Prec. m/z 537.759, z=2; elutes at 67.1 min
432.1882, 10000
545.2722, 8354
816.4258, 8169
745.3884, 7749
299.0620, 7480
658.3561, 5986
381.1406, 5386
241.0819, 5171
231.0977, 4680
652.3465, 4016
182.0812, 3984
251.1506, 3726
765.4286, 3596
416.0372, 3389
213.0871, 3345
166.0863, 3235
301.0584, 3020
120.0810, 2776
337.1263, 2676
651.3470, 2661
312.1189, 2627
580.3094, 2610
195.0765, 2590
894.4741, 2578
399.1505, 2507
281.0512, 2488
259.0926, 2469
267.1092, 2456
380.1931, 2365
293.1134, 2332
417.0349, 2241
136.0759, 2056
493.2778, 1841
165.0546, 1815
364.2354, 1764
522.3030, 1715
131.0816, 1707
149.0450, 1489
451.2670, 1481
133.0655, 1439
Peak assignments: y1 = 166.0863, y3 = 432.1882, y4 = 545.2722, y6 = 745.3884, y7 = 816.4258, b2 = 259.0926, b2-H2O = 241.0819, b3-H2O = 312.1189, a2 = 231.0977, internal LHE = 380.1931, internal ISLH = 451.2670, immonium F = 120.0810
Sequences that fit:
- EEAISLHEF (50%)
- EEASILHEF (45%)

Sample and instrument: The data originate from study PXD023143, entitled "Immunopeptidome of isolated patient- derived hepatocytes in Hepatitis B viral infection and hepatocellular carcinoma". Derived from Homo sapiens. Sample conditions: extract: HLA-I bound peptides (immunoprecipitation). The peptides under study were measured in the absence of a protease digestion step. Acquired on Orbitrap Fusion Lumos with HCD.